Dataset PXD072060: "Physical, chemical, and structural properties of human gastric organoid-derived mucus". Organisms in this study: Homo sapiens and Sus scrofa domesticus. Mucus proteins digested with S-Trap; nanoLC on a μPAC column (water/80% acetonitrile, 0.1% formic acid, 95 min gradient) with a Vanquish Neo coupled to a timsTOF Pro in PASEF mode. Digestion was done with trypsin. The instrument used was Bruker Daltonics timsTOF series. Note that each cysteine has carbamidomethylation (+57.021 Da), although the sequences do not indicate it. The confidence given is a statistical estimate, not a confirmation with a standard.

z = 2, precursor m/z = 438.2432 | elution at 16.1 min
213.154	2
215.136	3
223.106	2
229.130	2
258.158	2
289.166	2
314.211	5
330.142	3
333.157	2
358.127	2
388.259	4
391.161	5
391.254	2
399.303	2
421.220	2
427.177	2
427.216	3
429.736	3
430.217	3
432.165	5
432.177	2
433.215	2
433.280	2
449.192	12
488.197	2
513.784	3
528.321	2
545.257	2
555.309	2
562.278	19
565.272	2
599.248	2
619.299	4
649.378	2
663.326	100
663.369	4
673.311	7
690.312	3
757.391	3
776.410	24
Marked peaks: 289.166 [y2 +NR], 449.192 [y3 +C], 562.278 [y4 +L], 663.326 [y5 +T], 776.410 [y6 +L], 314.211 [b3 +VLT], 432.165 [y3-NH3], 545.257 [y4-NH3], 429.736 [prec-NH3²⁺]
Peptide call: VLTLCNR
Probability: 99%
Formula: C36H66N12O11S
Calculated monoisotopic mass: 874.4695 Da
Precursor error: +2.7 ppm
Backbone bonds with an ion: 5 of 6
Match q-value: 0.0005
Precursor neutral mass: 874.472 Da